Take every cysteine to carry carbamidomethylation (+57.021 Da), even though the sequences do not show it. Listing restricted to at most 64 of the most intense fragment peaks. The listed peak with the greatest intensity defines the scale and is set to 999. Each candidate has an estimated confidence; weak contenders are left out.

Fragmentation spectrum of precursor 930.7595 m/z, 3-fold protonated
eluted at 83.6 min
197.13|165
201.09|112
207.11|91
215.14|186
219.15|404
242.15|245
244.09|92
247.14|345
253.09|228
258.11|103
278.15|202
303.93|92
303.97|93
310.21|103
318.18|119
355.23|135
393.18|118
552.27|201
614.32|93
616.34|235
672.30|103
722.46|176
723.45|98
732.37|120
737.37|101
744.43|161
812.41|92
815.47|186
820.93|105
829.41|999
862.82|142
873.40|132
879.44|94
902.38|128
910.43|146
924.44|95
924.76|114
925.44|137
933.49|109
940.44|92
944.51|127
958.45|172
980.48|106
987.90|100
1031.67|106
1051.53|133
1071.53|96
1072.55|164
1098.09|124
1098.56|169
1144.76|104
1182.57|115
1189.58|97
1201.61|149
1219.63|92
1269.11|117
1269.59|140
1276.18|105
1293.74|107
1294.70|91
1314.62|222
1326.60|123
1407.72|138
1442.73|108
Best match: HDCDLLREQ[Deamidated]YEEEQEAKAELQR
Reliability: unlikely, 25%
Alternative assignments: HDCDLLREQYEEEQEAKAELQR with an M+1 precursor [unlikely, 5%]; HDCDLLREQYEEEQ[Deamidated]EAKAELQR [unlikely, 5%]
Measured neutral mass: 2789.257 Da
Marked peaks, assuming the first: {"253.09": "b2", "616.34": "y5", "744.43": "y6", "815.47": "y7", "910.43": "b7", "924.76": "p-H2O^3", "944.51": "y8", "1189.58": "y19^2", "1201.61": "y10", "1269.59": "y20^2"}

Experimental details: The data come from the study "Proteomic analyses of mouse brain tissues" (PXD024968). In terms of species, the sample is from Mus musculus. Digest: trypsin. MS2 spectra: HCD, acquired on Q Exactive HF.